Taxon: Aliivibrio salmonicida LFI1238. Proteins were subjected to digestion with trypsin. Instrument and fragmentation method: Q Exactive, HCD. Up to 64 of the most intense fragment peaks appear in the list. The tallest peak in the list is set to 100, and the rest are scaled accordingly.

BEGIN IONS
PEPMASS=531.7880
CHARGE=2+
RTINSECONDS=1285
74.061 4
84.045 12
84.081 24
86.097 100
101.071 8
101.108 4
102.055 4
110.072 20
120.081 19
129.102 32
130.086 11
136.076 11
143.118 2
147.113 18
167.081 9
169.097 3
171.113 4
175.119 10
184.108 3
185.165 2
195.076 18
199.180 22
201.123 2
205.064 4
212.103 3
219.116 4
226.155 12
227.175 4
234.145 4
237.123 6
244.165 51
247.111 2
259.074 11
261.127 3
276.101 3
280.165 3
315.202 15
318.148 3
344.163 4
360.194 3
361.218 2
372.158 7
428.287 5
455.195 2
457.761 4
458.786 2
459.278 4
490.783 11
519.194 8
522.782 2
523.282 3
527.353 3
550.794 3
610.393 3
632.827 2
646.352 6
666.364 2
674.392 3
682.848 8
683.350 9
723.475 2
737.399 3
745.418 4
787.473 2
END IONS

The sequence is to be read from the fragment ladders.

The precursor has m/z 531.7880 and charge 2+, which gives a neutral mass of 1061.561 Da.

y series, read from the C-terminus, beginning at water plus a proton (19.018):
y1 147.113: +128.095 = K
y2 244.165: +97.052 = P
y3 315.202: +71.037 = A
y4 428.287: +113.085 = L/I
y5 527.353: +99.066 = V
y6 674.392: +147.039 = M(+15.99)
y7 787.473: +113.081 = L/I
The last y ion falls 275.10 short of MH+, which corresponds to maybe M(+15.99) + Q; order not shown

These singly charged ions give only part of the sequence: [275.10 Da]LM(+15.99)VLAPK. Leu and Ile weigh the same, so both are written L.

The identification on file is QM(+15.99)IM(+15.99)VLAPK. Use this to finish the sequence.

The gap of 275.10 is QM(+15.99), calculated 275.094.
Peptide mass: 1061.561 Da (calculated).

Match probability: 0.99
Annotated peaks: {"84.045": "immonium Q-NH3", "84.081": "immonium K-NH3", "86.097": "immonium L/I", "101.071": "a1", "101.108": "immonium K", "129.102": "y1-H2O", "130.086": "y1-NH3", "147.113": "y1", "169.097": "AP internal", "212.103": "b2-CH4SO", "219.116": "M(+15.99)V-CO internal", "226.155": "y2-H2O", "244.165": "y2", "247.111": "M(+15.99)V internal", "259.074": "b2-NH3", "261.127": "M(+15.99)I internal", "276.101": "b2", "315.202": "y3", "360.194": "IM(+15.99)V internal", "372.158": "b3-NH3", "428.287": "y4", "519.194": "b4-NH3", "522.782": "precursor-H2O^2+", "523.282": "precursor-H2O^2+ isotope", "527.353": "y5", "610.393": "y6-CH4SO", "674.392": "y6", "723.475": "y7-CH4SO", "787.473": "y7"}